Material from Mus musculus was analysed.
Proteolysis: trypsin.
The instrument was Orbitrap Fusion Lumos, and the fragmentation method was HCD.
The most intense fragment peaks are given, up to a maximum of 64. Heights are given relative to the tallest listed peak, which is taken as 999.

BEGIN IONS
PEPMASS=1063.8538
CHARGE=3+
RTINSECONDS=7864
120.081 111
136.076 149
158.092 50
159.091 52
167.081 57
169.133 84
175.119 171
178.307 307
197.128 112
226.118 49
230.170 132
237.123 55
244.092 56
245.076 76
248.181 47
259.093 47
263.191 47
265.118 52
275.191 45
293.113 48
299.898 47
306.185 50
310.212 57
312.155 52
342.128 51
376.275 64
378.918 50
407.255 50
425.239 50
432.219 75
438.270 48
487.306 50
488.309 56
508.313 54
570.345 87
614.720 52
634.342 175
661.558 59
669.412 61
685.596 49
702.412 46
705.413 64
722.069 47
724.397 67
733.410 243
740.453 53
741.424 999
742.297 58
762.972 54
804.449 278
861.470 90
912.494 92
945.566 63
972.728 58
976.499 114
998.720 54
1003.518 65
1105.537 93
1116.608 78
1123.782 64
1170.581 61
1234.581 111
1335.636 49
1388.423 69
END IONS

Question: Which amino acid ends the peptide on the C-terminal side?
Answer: Arginine, i.e. R.

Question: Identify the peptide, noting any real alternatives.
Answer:
* (+229.16)-TVGM(+15.99)VAGDEETYEVFAELFDPVIQER (99%)

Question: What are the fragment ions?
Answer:
- 120.081: immonium F
- 136.076: immonium Y
- 158.092: y(1)-NH3
- 169.133: internal PV-CO
- 175.119: y(1)
- 197.128: internal PV
- 230.170: tag ion
- 237.123: internal TY-CO
- 244.092: internal AGD
- 245.076: internal DE
- 259.093: internal EE
- 265.118: internal TY
- 293.113: internal YE
- 310.212: internal PVI
- 312.155: internal DPV
- 425.239: internal DPVI
- 432.219: y(3)
- 438.270: internal PVIQ
- 487.306: b(3)
- 570.345: b(4)-CH4SO
- 634.342: b(4)
- 669.412: b(5)-CH4SO
- 705.413: a(5)
- 724.397: y(6)-NH3
- 733.410: b(5)
- 740.453: b(6)-CH4SO
- 741.424: y(6)
- 804.449: b(6)
- 861.470: b(7)
- 912.494: b(8)-CH4SO
- 976.499: b(8)
- 1003.518: y(8)
- 1105.537: b(9)
- 1116.608: y(9)
- 1170.581: b(10)-CH4SO
- 1234.581: b(10)
- 1335.636: b(11)